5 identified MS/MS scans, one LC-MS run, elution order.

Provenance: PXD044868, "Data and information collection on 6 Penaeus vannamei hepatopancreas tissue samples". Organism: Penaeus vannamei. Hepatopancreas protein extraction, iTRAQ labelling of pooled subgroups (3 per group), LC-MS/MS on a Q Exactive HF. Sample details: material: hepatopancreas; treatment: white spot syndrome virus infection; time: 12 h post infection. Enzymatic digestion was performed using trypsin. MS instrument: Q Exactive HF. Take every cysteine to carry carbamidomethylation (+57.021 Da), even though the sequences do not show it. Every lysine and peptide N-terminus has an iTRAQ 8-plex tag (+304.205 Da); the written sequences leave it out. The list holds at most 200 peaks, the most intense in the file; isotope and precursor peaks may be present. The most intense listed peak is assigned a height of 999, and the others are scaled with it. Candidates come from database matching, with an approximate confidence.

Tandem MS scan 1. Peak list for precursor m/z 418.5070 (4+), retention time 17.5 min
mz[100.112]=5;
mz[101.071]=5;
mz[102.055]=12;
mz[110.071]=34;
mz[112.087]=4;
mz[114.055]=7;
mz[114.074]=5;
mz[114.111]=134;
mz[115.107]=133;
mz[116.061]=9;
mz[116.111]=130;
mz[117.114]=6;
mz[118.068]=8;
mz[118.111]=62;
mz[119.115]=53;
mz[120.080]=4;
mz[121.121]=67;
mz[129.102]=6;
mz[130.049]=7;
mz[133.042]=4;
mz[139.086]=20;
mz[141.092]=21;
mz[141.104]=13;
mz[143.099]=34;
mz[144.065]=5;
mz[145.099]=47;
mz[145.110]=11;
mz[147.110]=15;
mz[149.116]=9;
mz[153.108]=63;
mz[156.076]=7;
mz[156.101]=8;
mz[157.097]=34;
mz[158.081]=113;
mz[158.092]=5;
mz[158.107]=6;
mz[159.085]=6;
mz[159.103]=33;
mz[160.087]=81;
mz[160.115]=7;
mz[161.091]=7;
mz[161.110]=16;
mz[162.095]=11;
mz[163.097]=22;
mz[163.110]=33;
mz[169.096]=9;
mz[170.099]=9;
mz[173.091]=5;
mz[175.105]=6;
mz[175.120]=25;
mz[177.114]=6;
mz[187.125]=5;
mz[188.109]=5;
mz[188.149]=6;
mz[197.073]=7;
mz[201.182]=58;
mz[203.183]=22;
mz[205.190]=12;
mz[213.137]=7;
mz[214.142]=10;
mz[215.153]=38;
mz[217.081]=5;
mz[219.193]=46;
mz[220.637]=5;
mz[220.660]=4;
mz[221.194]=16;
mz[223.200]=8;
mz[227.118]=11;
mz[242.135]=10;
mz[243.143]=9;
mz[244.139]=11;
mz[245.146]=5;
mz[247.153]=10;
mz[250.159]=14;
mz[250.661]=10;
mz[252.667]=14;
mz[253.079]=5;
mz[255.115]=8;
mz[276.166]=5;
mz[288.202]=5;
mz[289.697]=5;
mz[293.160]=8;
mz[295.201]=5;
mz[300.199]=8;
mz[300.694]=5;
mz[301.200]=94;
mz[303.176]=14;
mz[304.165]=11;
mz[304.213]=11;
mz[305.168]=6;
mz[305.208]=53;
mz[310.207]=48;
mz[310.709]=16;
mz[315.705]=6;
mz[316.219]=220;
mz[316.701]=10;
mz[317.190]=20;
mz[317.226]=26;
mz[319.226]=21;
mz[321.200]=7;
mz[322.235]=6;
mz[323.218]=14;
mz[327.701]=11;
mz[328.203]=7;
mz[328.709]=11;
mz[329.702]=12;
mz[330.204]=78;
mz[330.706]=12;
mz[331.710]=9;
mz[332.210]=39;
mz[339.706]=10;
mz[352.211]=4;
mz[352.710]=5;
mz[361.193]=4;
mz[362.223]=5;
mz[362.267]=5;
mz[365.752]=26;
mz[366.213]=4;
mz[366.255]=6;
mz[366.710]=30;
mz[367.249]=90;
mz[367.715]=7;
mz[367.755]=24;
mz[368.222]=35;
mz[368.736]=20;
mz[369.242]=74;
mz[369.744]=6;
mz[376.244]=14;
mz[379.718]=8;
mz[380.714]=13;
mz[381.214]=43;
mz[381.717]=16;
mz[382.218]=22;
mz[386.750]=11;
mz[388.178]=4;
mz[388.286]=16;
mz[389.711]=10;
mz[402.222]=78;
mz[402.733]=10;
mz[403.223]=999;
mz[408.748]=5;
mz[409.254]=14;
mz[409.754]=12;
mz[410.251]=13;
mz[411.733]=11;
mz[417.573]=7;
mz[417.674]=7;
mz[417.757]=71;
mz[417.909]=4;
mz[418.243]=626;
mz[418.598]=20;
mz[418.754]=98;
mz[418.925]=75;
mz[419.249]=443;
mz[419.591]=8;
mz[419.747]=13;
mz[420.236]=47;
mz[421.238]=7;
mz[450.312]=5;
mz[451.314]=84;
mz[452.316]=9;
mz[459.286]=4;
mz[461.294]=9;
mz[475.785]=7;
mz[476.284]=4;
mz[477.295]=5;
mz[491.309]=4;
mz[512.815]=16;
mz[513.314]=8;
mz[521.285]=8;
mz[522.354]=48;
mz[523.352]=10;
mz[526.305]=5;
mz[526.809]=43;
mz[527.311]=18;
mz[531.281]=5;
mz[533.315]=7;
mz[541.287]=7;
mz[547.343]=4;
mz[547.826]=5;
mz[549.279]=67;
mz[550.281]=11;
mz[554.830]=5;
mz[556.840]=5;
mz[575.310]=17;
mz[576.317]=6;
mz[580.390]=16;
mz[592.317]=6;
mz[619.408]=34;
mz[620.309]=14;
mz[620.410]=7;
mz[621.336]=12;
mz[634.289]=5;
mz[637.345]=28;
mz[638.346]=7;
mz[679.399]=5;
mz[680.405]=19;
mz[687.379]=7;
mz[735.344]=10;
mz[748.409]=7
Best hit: DEAKPAK [90%]
Bond coverage: 6 of 6
Peak assignments: {"451.314": "y1", "522.354": "y2", "619.408": "y3", "310.207": "y3++", "420.236": "b1", "549.279": "b2", "620.309": "b3", "526.809": "b4++", "521.285": "a2", "592.317": "a3", "102.055": "E immonium", "305.208": "whole tag", "114.111": "tag reporter", "115.107": "tag reporter", "116.111": "tag reporter", "117.114": "tag reporter", "118.111": "tag reporter", "119.115": "tag reporter", "121.121": "tag reporter", "310.709": "y3++ isotope", "421.238": "b1 isotope", "452.316": "y1 isotope", "523.352": "y2 isotope", "527.311": "b4++ isotope", "550.281": "b2 isotope", "620.410": "y3 isotope"}

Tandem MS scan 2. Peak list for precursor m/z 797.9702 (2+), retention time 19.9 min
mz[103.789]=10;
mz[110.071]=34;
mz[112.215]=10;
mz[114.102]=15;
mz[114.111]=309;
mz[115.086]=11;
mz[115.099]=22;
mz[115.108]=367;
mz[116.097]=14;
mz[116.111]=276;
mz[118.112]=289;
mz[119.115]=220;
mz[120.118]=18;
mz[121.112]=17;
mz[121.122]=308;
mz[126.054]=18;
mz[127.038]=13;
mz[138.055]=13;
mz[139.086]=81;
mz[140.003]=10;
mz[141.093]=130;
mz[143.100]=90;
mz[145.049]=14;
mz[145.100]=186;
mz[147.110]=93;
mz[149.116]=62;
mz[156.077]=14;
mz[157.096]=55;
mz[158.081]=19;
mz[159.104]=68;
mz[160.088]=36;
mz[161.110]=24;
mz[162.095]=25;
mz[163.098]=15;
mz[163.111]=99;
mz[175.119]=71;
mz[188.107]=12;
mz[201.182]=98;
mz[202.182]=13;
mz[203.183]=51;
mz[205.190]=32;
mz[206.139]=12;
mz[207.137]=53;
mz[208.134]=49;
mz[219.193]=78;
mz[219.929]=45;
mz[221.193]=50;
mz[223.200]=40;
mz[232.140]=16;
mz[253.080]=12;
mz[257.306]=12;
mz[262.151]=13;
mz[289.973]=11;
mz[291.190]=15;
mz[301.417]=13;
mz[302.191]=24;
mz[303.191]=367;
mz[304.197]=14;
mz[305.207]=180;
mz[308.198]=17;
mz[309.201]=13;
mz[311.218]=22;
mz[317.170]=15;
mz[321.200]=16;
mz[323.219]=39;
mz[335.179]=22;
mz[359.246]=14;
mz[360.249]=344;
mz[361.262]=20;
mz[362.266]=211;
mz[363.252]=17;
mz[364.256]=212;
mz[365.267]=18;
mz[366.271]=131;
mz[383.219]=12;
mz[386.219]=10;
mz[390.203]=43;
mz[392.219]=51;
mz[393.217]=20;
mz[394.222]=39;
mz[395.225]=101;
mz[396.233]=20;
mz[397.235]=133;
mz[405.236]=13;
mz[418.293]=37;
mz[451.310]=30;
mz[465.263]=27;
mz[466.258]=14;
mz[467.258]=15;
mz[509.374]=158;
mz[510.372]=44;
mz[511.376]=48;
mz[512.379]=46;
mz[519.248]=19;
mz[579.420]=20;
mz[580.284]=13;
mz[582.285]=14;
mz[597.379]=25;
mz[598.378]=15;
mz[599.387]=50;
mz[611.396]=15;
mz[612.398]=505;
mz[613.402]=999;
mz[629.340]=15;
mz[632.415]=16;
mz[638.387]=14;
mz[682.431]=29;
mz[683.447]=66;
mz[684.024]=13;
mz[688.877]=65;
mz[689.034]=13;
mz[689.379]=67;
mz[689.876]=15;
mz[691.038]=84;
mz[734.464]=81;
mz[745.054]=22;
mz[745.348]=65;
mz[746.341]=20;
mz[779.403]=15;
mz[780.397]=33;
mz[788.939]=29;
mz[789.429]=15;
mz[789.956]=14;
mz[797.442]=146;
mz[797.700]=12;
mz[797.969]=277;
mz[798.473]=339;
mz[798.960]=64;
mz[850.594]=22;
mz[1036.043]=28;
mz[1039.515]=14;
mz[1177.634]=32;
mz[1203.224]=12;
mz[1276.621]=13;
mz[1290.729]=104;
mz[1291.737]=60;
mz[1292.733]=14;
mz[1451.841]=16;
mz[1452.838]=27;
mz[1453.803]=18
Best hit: LKPEEQSR [90%]
Bond coverage: 6 of 7; Protein: Uncharacterized protein (C7M84_001899, A0A423TSI6); Taxon: Penaeus vannamei
Peak assignments: {"175.119": "y1", "262.151": "y2", "390.203": "y3", "519.248": "y4", "745.348": "y6", "1177.634": "y7", "418.293": "b1", "850.594": "b2", "797.969": "precursor++", "114.102": "tag reporter", "114.111": "tag reporter", "115.108": "tag reporter", "116.111": "tag reporter", "118.112": "tag reporter", "119.115": "tag reporter", "120.118": "tag reporter", "121.112": "tag reporter", "121.122": "tag reporter", "798.473": "precursor++ isotope"}

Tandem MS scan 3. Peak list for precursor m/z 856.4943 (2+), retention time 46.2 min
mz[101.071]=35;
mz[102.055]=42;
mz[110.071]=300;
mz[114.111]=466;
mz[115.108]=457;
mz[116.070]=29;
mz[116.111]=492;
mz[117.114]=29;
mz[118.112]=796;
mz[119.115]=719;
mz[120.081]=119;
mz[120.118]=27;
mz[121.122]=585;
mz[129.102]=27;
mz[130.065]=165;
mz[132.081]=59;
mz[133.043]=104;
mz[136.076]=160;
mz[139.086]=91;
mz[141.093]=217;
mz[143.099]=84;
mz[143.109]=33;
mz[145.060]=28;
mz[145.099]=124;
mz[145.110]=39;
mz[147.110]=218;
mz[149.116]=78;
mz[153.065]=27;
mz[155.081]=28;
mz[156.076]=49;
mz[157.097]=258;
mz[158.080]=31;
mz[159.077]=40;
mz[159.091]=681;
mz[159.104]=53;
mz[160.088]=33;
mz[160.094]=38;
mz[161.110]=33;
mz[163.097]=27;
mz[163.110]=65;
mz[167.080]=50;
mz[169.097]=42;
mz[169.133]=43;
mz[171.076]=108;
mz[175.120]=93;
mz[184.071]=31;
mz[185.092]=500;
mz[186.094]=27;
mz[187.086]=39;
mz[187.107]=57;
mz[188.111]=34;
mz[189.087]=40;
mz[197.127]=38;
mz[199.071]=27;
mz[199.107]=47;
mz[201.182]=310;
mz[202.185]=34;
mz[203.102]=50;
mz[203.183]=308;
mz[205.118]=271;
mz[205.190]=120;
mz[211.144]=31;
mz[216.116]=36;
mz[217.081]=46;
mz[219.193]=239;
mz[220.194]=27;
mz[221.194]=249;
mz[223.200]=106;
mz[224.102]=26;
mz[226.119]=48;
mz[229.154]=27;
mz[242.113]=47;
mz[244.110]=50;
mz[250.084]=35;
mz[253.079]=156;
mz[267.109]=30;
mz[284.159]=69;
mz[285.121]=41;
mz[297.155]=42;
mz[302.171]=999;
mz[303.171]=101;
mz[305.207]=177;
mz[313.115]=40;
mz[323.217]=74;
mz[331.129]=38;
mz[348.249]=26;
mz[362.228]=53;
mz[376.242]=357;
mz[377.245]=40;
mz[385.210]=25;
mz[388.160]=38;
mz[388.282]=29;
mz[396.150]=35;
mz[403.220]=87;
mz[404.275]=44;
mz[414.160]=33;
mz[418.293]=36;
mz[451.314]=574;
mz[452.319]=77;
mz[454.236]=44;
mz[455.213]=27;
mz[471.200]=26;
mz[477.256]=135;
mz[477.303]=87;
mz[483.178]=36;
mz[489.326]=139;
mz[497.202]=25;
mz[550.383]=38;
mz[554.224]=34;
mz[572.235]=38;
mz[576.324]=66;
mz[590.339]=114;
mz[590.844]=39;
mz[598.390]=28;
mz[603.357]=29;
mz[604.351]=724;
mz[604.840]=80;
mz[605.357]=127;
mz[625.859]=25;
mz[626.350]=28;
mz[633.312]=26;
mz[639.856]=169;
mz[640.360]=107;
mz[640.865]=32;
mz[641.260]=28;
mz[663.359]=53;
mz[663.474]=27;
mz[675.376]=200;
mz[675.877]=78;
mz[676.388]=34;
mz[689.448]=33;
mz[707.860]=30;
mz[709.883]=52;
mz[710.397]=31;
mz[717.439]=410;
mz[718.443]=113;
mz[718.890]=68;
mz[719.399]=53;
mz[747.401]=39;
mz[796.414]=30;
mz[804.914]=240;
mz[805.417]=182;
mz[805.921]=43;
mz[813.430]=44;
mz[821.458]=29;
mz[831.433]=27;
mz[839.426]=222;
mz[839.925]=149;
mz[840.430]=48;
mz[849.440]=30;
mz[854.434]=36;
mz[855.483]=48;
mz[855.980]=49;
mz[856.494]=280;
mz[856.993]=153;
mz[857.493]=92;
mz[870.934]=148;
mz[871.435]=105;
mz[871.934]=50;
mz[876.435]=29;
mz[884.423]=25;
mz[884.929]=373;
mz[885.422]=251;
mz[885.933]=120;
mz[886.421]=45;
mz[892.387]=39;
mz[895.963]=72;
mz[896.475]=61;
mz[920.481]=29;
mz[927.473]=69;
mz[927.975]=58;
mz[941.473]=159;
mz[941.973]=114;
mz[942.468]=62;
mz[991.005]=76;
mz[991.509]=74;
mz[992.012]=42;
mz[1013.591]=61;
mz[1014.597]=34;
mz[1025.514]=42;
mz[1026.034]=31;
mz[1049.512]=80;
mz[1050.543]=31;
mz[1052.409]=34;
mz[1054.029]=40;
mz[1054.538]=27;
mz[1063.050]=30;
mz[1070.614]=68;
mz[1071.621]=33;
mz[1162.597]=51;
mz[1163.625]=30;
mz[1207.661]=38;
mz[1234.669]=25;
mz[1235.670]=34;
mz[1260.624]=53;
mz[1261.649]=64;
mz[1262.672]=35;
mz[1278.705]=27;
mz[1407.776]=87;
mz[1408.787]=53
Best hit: GDVSWAELVK [90%]
Bond coverage: 9 of 9; Protein: Xanthine dehydrogenase (C7M84_013571, A0A3R7NW33); Taxon: Penaeus vannamei
Peak assignments: {"451.314": "y1", "550.383": "y2", "663.474": "y3", "362.228": "b1", "477.256": "b2", "576.324": "b3", "663.359": "b4", "849.440": "b5", "920.481": "b6", "1049.512": "b7", "1162.597": "b8", "1261.649": "b9", "831.433": "b5-H2O", "856.494": "precursor++", "102.055": "E immonium", "159.091": "W immonium", "305.207": "whole tag", "114.111": "tag reporter", "115.108": "tag reporter", "116.111": "tag reporter", "117.114": "tag reporter", "118.112": "tag reporter", "119.115": "tag reporter", "120.118": "tag reporter", "121.122": "tag reporter", "160.094": "W immonium isotope", "452.319": "y1 isotope", "856.993": "precursor++ isotope", "857.493": "precursor++ 2nd isotope"}

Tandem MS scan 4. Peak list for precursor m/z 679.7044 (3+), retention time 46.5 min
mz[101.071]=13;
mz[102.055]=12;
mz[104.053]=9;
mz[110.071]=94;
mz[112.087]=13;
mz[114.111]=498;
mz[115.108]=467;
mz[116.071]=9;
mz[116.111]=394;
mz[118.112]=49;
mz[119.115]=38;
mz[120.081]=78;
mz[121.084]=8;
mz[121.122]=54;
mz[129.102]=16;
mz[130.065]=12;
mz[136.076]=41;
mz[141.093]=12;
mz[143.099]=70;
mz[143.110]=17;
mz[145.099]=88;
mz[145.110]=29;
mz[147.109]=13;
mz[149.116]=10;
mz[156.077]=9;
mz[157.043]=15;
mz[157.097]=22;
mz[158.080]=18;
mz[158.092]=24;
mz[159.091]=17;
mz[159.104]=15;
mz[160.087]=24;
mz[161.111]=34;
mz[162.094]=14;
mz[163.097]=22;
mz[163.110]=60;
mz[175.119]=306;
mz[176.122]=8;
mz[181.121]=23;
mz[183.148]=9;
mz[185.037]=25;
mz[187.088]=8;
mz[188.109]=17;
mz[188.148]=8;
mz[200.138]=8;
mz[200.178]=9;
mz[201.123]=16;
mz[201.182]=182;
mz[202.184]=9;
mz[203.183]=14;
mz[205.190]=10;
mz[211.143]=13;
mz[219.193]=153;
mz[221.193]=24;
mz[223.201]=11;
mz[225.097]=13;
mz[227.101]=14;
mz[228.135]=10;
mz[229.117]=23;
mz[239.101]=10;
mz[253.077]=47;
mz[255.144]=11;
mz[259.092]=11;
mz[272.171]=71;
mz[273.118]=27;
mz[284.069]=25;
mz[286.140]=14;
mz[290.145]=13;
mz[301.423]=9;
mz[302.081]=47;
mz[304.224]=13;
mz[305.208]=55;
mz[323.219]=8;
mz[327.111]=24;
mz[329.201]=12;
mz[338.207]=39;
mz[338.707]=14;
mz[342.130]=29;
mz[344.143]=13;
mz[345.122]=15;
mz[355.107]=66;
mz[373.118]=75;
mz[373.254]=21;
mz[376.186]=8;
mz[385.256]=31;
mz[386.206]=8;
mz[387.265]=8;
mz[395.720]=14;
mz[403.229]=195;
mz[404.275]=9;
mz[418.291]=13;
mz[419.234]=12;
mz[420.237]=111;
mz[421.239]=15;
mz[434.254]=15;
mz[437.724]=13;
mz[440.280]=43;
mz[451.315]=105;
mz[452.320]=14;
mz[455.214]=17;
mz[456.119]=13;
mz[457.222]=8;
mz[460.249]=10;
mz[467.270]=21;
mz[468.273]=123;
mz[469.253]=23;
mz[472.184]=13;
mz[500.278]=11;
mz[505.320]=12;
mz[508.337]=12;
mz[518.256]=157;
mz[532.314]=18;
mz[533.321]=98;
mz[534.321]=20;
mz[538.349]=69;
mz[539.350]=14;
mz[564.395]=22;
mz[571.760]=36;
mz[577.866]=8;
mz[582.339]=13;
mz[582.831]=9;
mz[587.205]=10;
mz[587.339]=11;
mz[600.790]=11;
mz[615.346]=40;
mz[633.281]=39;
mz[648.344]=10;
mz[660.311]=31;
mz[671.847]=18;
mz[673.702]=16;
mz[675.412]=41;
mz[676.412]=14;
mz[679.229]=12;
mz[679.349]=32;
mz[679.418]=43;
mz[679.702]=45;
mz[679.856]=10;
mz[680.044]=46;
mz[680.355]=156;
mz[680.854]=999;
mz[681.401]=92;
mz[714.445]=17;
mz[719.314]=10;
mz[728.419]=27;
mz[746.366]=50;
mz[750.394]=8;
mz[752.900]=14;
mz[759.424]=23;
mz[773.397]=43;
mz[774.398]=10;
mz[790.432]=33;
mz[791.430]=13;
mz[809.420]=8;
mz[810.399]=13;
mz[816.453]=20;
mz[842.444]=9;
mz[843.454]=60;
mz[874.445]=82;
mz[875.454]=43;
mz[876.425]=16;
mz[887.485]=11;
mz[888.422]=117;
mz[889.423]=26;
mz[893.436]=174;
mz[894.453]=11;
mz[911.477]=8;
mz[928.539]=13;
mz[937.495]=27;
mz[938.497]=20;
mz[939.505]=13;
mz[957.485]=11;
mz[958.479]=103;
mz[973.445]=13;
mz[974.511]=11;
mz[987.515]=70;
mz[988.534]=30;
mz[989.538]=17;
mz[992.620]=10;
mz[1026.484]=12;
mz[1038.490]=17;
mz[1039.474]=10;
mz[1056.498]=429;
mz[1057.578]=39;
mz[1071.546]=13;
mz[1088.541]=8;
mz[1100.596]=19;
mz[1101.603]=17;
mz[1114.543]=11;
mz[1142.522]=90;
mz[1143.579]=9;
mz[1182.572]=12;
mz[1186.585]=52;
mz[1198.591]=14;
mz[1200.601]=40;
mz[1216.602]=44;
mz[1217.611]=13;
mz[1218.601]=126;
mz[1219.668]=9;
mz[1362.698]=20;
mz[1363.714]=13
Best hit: DLPEDLLFDHSK [99%]
Bond coverage: 10 of 11; Protein: EFR3-like protein cmp44E (C7M84_007619, A0A3R7ME34); Taxon: Penaeus vannamei
Peak assignments: {"451.315": "y1", "538.349": "y2", "675.412": "y3", "338.207": "y3++", "790.432": "y4", "395.720": "y4++", "937.495": "y5", "469.253": "y5++", "582.339": "y7++", "752.900": "y10++", "420.237": "b1", "533.321": "b2", "759.424": "b4", "874.445": "b5", "987.515": "b6", "1100.596": "b7", "1362.698": "b9", "750.394": "b10++", "329.201": "y3-H2O++", "773.397": "y4-NH3", "460.249": "y5-H2O++", "505.320": "a2", "673.702": "precursor-H2O+++", "679.702": "precursor+++", "102.055": "E immonium", "110.071": "H immonium", "114.111": "tag reporter", "115.108": "tag reporter", "116.111": "tag reporter", "118.112": "tag reporter", "119.115": "tag reporter", "121.122": "tag reporter", "338.707": "y3++ isotope", "421.239": "b1 isotope", "452.320": "y1 isotope", "534.321": "b2 isotope", "539.350": "y2 isotope", "676.412": "y3 isotope", "774.398": "y4-NH3 isotope", "791.430": "y4 isotope", "875.454": "b5 isotope", "938.497": "y5 isotope", "939.505": "y5 2nd isotope", "1101.603": "b7 isotope"}

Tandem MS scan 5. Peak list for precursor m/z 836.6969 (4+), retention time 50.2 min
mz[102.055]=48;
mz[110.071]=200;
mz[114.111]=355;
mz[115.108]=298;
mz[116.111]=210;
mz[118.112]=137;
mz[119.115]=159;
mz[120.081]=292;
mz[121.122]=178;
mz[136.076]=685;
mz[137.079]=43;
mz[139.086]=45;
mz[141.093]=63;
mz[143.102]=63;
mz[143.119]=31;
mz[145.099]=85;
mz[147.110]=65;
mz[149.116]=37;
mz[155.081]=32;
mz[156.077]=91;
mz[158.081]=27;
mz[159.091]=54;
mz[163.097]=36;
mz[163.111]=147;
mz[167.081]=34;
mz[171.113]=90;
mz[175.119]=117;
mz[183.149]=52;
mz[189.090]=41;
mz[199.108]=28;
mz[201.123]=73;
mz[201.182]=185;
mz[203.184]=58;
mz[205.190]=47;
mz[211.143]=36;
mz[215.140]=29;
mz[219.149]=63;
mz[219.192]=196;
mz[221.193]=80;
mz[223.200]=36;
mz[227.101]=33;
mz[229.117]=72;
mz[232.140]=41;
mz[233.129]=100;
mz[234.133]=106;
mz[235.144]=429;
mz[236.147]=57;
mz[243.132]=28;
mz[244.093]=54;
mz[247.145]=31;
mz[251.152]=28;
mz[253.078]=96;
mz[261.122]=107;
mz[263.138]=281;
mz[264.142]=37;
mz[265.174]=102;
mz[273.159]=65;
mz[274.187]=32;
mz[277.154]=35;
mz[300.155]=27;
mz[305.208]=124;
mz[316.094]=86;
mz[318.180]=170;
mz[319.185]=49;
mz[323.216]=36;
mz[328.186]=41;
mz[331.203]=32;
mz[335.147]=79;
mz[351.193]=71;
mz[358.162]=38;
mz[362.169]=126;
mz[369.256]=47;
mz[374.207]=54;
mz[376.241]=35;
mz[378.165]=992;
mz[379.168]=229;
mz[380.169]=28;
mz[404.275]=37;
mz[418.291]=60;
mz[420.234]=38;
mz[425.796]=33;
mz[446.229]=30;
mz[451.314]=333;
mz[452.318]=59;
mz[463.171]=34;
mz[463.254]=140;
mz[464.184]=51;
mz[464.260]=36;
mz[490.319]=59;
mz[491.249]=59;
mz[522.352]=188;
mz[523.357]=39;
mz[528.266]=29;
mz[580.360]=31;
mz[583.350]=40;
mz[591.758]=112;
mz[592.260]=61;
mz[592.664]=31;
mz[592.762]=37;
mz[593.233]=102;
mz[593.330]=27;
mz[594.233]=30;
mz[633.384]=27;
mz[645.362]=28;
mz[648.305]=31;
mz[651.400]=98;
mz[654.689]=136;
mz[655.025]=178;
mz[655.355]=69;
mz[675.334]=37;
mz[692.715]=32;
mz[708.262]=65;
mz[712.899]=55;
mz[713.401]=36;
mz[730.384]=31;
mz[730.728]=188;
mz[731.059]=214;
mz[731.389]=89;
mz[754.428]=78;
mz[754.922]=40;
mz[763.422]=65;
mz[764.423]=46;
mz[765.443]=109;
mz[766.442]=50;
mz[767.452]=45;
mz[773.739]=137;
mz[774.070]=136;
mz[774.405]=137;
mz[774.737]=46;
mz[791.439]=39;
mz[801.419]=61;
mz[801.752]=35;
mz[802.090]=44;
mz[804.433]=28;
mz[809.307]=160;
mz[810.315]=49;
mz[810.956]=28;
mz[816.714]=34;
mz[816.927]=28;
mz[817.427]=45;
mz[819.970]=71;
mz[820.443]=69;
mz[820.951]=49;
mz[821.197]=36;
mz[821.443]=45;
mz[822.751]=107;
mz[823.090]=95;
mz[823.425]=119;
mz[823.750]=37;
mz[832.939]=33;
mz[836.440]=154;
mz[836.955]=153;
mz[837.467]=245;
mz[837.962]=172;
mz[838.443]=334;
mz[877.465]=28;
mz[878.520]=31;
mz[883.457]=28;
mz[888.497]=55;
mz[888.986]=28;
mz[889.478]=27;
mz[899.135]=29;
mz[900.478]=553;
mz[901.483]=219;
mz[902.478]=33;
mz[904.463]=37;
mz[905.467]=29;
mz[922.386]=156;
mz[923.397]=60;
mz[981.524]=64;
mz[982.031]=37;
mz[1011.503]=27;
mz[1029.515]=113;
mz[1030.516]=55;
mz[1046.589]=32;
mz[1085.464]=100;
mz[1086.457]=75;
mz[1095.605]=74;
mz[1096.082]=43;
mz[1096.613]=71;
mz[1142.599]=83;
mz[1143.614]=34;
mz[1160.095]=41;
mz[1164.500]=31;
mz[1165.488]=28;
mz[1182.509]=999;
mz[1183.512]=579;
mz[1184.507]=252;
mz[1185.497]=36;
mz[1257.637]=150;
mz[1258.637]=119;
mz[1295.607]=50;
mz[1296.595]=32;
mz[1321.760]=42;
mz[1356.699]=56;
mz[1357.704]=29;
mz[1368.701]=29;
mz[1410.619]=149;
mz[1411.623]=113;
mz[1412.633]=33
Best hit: KLEGEMQTLHADLDEM[+15.9949]LNEAK [99%]
Bond coverage: 16 of 20; Protein: Paramyosin (C7M84_008709, A0A3R7M4R5); Taxon: Penaeus vannamei
Peak assignments: {"451.314": "y1", "522.352": "y2", "651.400": "y3", "765.443": "y4", "878.520": "y5", "369.256": "b1++", "425.796": "b2++", "490.319": "b3++", "583.350": "b5++", "712.899": "b7++", "763.422": "b8++", "819.970": "b9++", "888.497": "b10++", "592.664": "b10+++", "981.524": "b12++", "654.689": "b12+++", "1095.605": "b14++", "730.728": "b14+++", "1160.095": "b15++", "773.739": "b15+++", "822.751": "b16+++", "633.384": "y3-H2O", "1295.607": "y20-NH3++", "754.428": "b8-H2O++", "810.956": "b9-H2O++", "102.055": "E immonium", "110.071": "H immonium", "305.208": "whole tag", "114.111": "tag reporter", "115.108": "tag reporter", "116.111": "tag reporter", "118.112": "tag reporter", "119.115": "tag reporter", "121.122": "tag reporter", "452.318": "y1 isotope", "523.357": "y2 isotope", "655.025": "b12+++ isotope", "655.355": "b12+++ 2nd isotope", "713.401": "b7++ isotope", "731.059": "b14+++ isotope", "731.389": "b14+++ 2nd isotope", "766.442": "y4 isotope", "767.452": "y4 2nd isotope", "774.070": "b15+++ isotope", "774.405": "b15+++ 2nd isotope", "774.737": "b15+++ 3rd isotope", "823.090": "b16+++ isotope", "823.425": "b16+++ 2nd isotope", "982.031": "b12++ isotope"}